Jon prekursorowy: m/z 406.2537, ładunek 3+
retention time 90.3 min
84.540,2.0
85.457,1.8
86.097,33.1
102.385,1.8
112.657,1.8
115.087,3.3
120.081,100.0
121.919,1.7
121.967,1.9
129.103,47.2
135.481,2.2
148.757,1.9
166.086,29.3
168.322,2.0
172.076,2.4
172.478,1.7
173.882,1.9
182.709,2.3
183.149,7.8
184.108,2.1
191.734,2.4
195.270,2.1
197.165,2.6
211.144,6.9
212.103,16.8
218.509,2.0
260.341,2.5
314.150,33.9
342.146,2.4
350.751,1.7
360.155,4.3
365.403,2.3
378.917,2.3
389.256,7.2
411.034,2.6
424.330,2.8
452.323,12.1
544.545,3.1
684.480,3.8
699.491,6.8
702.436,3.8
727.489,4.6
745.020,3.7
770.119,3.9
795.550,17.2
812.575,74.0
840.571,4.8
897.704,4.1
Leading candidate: KFLKPIIPNF [strong]
Modifications: none
Calculated mass: 1215.7380 Da
Precursor error: +1.1 ppm
Cleavages seen: 4 of 9
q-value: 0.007
Neutral mass: 1215.739 Da
Residues whose order the peaks leave open: K1-L3, K4-I6, P8-N9
Ions assigned: 166.09 (y1) | 389.26 (b3) | 727.49 (b6) | 840.57 (b7) | 360.16 (y3-NH3) | 699.49 (a6) | 812.58 (a7) | 452.32 (int LKPI) | 86.10 (L/I immonium) | 120.08 (F immonium)

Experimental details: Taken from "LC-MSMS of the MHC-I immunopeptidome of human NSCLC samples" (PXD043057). Organism of origin: Homo sapiens. Undigested sample; no protease applied. MS instrument: orbitrap.